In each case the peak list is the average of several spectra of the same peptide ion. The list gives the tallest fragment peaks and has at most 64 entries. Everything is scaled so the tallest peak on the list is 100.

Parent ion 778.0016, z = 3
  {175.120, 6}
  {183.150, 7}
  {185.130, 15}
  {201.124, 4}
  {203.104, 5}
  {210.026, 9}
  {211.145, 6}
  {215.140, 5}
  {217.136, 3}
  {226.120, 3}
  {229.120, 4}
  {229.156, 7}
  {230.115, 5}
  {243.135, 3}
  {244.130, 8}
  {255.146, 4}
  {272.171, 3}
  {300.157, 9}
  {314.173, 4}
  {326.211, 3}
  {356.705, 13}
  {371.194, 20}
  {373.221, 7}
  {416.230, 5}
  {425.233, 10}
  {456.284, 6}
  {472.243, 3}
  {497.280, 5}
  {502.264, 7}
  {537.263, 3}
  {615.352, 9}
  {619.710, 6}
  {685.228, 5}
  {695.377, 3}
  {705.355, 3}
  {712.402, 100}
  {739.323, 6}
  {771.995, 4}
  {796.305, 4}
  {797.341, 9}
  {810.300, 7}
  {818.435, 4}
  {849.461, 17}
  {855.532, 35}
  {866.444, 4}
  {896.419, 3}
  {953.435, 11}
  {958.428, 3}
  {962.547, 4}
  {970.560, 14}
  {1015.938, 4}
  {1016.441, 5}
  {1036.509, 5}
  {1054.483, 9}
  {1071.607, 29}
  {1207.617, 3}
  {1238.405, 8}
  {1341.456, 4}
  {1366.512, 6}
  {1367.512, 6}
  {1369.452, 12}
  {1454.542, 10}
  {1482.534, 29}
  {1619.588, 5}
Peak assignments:
mz,ion
175.120,y(1)
272.171,y(2)
373.221,y(3)
502.264,y(4)
615.352,y(5)
712.402,y(6)
356.705,y(6)++
849.461,y(7)
425.233,y(7)++
962.547,y(8)
705.355,y(11)++
1016.441,y(15)++
255.146,y(2)-NH3
695.377,y(6)-NH3
416.230,y(7)-H2O++
771.995,parent-H2O+++
Rank 1: DGQDC(+119.00)ERWNM(+15.99)LHPLETPR
Conf.: 60%
Other possibilities: DGQDC(+119.00)ERW(+15.99)NMLHPLETPR (40%)
Source protein: Pyruvate dehydrogenase E1 component (aceE, P0AFG8); Protein positions: 768-785

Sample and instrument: The sample derives from Escherichia coli. Method used for fragmentation: HCD.